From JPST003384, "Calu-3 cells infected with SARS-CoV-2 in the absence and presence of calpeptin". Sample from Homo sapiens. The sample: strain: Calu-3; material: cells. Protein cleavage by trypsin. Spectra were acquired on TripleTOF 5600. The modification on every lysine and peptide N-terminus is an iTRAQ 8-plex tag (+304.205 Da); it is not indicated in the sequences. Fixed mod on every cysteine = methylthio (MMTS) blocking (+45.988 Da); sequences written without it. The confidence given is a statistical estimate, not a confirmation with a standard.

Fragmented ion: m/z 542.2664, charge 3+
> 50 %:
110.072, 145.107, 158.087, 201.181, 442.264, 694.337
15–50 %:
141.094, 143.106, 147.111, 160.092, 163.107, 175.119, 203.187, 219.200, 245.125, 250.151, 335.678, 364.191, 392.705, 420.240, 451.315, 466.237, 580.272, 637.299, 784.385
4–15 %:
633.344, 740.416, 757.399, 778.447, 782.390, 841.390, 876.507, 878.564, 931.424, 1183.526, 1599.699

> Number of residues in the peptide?
Number of residues: 16.

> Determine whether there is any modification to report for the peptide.
No modifications to list.

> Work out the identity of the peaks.
175.119 y1 +R; 160.092 y3^2 +GS; 466.237 y4 +F; 580.272 y6 +GG; 637.299 y7 +G; 694.337 y8 +G; 841.390 y9 +F; 1183.526 y15; 442.264 b1 +H; 250.151 b2^2 +G; 335.678 b5^2 +GGG; 364.191 b6^2 +G; 784.385 b7 +G; 392.705 b7^2; 245.125 y2-NH3; 110.072 immonium H

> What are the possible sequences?
HGGGGGGFGGGGFGSR - 0.99

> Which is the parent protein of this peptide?
Keratin, type II cytoskeletal 2 epidermal (KRT2, P35908), residues 46 to 61.

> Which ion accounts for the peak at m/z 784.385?
That peak, m/z 784.385, is b7: the first 7 residues (HGGGGGG), charge 1+.

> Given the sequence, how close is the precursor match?
The m/z calculates to 542.2676, so the error is -2.2 ppm.

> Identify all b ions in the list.
b1, b2, b5, b6 and b7.